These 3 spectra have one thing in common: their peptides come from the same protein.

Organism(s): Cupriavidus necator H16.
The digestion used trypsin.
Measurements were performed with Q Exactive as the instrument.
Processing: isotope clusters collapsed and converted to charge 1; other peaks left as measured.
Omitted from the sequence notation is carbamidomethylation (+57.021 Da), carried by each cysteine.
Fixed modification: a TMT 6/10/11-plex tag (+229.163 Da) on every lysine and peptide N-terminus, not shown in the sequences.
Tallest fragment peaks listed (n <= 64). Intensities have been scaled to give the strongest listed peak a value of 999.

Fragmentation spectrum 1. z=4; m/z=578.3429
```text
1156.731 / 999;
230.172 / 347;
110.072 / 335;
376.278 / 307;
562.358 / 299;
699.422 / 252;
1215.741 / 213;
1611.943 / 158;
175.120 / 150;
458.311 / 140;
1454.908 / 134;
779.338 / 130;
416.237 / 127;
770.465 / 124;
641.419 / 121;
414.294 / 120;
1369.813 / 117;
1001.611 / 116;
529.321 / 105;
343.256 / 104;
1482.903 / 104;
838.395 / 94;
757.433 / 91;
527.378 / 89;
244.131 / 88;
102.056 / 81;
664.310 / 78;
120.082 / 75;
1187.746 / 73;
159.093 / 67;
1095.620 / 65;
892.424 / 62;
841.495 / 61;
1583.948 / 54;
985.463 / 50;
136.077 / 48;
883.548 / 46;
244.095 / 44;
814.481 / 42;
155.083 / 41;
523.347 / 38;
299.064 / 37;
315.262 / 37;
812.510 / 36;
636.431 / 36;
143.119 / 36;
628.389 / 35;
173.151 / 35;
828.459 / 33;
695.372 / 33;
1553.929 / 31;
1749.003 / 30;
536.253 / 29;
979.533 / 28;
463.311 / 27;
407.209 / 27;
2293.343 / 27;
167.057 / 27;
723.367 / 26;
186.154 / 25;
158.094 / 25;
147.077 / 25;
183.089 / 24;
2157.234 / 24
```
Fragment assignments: 102.056 = E immonium; 110.072 = H immonium; 159.093 = W immonium; 230.172 = intact tag; 376.278 = y1; 416.237 = b2; 529.321 = b3; 562.358 = y2; 699.422 = y3; 757.433 = b5; 828.459 = y4; 1095.620 = y7; 1187.746 = a7; 1215.741 = b7; 1369.813 = b9; 1454.908 = a10; 1482.903 = b10; 1553.929 = y9; 1583.948 = a11; 1611.943 = b11; 1749.003 = b12
Peptide matches:
  ADLLDTKPGIEHWK | almost certain, 99%

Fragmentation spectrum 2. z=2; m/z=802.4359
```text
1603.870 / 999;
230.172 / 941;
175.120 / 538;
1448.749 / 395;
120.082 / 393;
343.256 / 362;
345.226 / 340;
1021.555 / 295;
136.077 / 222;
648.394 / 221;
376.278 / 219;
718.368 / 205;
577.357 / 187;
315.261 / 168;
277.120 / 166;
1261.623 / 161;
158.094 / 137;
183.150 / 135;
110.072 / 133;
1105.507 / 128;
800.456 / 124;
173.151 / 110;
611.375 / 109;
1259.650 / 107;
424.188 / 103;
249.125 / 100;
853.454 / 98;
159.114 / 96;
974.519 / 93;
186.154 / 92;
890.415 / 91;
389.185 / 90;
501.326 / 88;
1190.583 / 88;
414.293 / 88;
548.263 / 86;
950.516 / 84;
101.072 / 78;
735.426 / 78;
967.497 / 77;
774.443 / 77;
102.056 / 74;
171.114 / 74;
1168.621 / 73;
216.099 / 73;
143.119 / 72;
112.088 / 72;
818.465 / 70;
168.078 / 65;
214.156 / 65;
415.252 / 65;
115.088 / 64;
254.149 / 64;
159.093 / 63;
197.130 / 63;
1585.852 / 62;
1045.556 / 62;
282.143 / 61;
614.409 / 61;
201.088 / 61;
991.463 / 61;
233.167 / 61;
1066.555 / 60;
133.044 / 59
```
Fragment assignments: 102.056 = E immonium; 112.088 = R-17 immonium; 133.044 = C(cam) immonium; 158.094 = y1-17; 175.120 = y1; 230.172 = intact tag; 315.261 = a1; 343.256 = b1; 345.226 = y3; 414.293 = b2; 501.326 = b3; 614.409 = b4; 774.443 = b5; 974.519 = b7; 1045.556 = b8; 1190.583 = y11; 1259.650 = b10; 1261.623 = y12; 1603.870 = p
Peptide matches:
  LASLCAEAVDAVR | almost certain, 99%

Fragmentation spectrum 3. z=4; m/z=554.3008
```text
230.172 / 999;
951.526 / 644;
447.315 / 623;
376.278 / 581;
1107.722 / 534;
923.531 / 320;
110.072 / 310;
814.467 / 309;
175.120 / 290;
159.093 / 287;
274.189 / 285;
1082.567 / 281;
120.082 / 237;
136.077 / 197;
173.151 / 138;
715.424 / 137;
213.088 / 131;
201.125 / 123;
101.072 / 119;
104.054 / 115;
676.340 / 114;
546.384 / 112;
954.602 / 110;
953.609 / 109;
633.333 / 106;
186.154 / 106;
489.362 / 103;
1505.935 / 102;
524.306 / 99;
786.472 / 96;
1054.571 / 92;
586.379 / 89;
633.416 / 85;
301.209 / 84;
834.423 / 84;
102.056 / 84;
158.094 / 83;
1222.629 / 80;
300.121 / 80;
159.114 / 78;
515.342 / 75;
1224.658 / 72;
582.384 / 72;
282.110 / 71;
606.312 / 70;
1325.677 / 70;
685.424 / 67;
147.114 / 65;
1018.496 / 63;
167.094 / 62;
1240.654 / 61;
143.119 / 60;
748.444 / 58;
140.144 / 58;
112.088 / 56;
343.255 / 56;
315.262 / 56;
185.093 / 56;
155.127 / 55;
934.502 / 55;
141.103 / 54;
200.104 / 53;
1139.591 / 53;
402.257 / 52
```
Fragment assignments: 102.056 = E immonium; 104.054 = M immonium; 110.072 = H immonium; 112.088 = R-17 immonium; 159.093 = W immonium; 230.172 = intact tag; 282.110 = int. PDS-18; 300.121 = int. PDS; 315.262 = a1; 343.255 = b1; 376.278 = y1; 447.315 = y2; 546.384 = y3; 633.416 = y4; 676.340 = b9-18^2; 685.424 = b4; 748.444 = y5; 786.472 = a5; 814.467 = b5; 923.531 = a6; 934.502 = b6-17; 951.526 = b6; 1054.571 = a7; 1082.567 = b7
Peptide matches:
  IRGEEHMWTPDSVAK | almost certain, 99%

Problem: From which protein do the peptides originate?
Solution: Glutamate synthase [NADPH] large chain (gltB1, Q0K672).